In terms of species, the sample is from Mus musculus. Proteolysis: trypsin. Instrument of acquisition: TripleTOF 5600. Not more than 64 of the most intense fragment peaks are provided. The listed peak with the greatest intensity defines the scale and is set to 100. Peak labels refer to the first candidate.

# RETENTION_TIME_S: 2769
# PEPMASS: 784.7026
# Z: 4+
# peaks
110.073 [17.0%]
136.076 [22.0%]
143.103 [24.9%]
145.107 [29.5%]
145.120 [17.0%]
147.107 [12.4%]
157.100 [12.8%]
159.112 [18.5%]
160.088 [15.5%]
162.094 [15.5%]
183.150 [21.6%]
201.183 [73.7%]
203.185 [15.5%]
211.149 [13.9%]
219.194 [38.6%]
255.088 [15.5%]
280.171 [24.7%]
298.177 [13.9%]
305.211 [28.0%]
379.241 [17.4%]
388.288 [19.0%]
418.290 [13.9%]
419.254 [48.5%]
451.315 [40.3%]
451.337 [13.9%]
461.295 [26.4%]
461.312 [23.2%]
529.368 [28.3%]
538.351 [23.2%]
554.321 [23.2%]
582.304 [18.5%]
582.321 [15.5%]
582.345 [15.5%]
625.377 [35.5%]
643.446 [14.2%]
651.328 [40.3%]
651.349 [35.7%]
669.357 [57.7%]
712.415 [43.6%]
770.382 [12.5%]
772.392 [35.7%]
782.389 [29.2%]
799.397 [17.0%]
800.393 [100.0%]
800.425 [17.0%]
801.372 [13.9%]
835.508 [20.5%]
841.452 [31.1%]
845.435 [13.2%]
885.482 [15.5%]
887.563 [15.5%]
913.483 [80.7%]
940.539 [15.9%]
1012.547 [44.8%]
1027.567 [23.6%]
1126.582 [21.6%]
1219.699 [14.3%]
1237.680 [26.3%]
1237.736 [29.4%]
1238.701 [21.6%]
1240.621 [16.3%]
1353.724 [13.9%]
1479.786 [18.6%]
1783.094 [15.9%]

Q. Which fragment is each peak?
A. y1 +K[iTRAQ8plex] (451.32), y2 +S (538.35), y3 +S (625.38), y4 +S (712.42), y5 +E (841.45), y6 +V (940.54), y7 +S (1027.57), y9 +PI (1237.68), y10^2+ +K[iTRAQ8plex] (835.51), y11 +L (1783.09), b1 +[iTRAQ8plex]-N (419.25), b2 +Y (582.32), b3 +S (669.36), b4 +M (800.39), b5 +I (913.48), b6 +V (1012.55), b7 +N (1126.58), b8 +N (1240.62), b9 +L (1353.72), y9-H2O (1219.70), b3-H2O (651.35), b4-H2O (782.39), a2 (554.32), a5 (885.48), internal PIS (298.18), internal LK[iTRAQ8plex]P (643.45), immonium Y (136.08), tag ion (305.21)

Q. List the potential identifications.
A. [iTRAQ8plex]-NYSMIVNNLLK[iTRAQ8plex]PISVESSSK[iTRAQ8plex]
Estimated confidence: very strong, 99%